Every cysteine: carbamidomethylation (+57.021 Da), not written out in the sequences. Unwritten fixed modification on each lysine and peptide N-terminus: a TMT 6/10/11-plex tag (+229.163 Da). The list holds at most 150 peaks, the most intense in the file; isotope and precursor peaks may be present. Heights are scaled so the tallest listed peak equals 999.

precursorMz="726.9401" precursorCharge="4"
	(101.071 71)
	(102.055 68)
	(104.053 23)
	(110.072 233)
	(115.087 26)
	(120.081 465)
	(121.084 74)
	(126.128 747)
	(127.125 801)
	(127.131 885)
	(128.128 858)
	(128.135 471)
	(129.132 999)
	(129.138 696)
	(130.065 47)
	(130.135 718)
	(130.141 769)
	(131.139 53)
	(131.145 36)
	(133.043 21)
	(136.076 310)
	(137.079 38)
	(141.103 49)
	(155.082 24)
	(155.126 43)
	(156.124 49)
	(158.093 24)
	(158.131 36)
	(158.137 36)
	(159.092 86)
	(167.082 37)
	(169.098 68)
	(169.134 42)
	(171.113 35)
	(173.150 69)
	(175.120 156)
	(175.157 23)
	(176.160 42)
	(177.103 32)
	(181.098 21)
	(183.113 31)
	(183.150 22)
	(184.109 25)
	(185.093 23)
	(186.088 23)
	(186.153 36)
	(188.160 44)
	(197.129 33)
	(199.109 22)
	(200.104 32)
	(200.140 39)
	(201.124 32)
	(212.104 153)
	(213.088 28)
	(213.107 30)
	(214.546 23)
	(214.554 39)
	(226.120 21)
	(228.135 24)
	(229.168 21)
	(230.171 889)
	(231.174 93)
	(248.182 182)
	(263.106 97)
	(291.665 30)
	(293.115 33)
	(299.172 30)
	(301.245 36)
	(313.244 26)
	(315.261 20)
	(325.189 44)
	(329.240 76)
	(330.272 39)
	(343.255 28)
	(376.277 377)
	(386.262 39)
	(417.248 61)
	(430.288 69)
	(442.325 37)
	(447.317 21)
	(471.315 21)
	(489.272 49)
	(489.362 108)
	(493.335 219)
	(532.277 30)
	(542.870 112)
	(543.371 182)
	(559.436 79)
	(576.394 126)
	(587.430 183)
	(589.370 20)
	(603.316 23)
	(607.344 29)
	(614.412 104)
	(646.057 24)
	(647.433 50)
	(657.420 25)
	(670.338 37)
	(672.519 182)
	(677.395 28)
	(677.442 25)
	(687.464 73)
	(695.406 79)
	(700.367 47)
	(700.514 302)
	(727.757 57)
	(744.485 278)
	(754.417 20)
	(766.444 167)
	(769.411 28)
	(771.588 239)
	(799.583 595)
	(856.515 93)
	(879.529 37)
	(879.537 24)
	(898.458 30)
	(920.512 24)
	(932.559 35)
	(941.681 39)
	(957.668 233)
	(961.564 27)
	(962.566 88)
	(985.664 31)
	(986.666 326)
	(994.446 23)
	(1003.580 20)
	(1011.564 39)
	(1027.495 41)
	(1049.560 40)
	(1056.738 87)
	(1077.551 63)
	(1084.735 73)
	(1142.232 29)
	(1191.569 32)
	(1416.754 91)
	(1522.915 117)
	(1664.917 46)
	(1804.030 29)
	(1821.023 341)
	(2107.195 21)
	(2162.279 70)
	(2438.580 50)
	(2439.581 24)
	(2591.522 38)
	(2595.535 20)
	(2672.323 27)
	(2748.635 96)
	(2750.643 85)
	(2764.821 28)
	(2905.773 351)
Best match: KLVWVPSDKSGFEPASLK
Match confidence: 0.99
Competing matches: n/a
Mods: only the fixed ones
Calculated mass: 2903.7296 Da
Precursor mass error: +0.6 ppm
Bond coverage: 10 of 17
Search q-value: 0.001
Taxon: Homo sapiens
Observed mass: 2903.731 Da
Order taken from the database: P6-E13
Peak assignments: 376.277: y1; 489.362: y2; 576.394: y3; 647.433: y4; 744.485: y5; 1821.023: y13; 587.430: b1; 700.514: b2; 799.583: b3; 985.664: b4; 493.335: b4^2+; 1084.735: b5; 542.870: b5^2+; 559.436: a1; 672.519: a2; 771.588: a3; 957.668: a4; 1056.738: a5; 102.055: imm(E); 120.081: imm(F); 159.092: imm(W); 230.171: whole tag; 126.128: reporter; 127.125: reporter; 127.131: reporter; 128.128: reporter; 128.135: reporter; 129.132: reporter; 129.138: reporter; 130.135: reporter; 130.141: reporter; 131.139: reporter; 131.145: reporter; 121.084: imm(F) isotope; 231.174: whole tag isotope

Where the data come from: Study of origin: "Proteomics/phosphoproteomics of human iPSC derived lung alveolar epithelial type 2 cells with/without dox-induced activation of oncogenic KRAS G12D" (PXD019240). The sample originates from Homo sapiens. Sample conditions: strain: iPSC line with NKX2-1 GFP and SFTPC tdTomato reporters; material: iPSC-derived alveolar epithelial type 2 cells; genotype: doxycycline-inducible KRAS G12D in AAVS1; extract: whole proteome; tmt mix: doxycycline vs vehicle. Cleaved with trypsin. The instrument was Q Exactive HF-X. Multiply charged fragments may be listed at their singly charged m/z, since the data were charge-deconvoluted.